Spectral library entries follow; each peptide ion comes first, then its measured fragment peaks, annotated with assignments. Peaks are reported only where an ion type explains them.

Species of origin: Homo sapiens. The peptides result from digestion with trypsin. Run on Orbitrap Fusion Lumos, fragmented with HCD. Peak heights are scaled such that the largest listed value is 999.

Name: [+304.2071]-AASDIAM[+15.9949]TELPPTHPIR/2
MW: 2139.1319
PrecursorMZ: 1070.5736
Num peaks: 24
175.119 183 y1
305.214 117 tag ion
348.256 188 a1
376.251 620 b1
385.256 298 y3
447.288 322 b2
522.315 175 y4
534.320 142 b3
649.347 999 b4
734.436 175 a5
762.431 348 b5
817.467 845 y7
833.468 282 b6
930.549 269 y8
1038.573 560 precursor-CH4SO++
1059.591 118 y9
1146.594 121 b9-CH4SO
1210.596 120 b9
1243.680 119 y11-CH4SO
1244.678 151 y11-CH4SO isotope
1259.679 170 b10-CH4SO
1260.682 252 b10-CH4SO isotope
1314.715 187 y12-CH4SO
1427.799 173 y13-CH4SO
Assignment confidence: 99%